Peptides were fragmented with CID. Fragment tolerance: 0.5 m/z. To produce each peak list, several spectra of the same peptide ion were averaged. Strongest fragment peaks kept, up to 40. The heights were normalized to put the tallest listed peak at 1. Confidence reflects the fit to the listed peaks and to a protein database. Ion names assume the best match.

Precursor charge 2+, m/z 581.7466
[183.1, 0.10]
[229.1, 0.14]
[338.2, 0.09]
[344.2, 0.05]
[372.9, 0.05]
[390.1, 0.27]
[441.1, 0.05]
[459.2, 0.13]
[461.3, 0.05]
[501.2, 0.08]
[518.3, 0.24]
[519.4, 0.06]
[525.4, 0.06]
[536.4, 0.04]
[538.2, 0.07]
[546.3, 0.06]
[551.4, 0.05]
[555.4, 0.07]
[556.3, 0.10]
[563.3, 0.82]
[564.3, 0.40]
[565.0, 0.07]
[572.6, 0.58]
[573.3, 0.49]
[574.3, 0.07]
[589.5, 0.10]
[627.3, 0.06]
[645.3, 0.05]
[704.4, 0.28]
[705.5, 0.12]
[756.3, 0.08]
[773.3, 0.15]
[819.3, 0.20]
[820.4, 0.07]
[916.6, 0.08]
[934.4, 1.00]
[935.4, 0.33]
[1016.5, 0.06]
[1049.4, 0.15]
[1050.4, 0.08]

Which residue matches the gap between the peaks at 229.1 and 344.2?
Taking the difference yields 115.1, in agreement with aspartate (D), residue mass 115.0.

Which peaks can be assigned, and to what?
  390.1 y3
  518.3 y4
  589.5 y5
  704.4 y6
  819.3 y7
  934.4 y8
  1049.4 y9
  525.4 y9²⁺
  229.1 b2
  344.2 b3
  459.2 b4
  645.3 b6
  773.3 b7
  1016.5 b9
  501.2 y4-NH3
  441.1 b4-H2O
  556.3 b5-H2O
  627.3 b6-H2O
  756.3 b7-NH3
  546.3 a5
  572.6 prec-H2O²⁺
  519.4 y4 13C
  705.5 y6 13C
  820.4 y7 13C
  935.4 y8 13C
  1050.4 y9 13C

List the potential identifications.
1. LDDDDAQNEK (confidence 99%)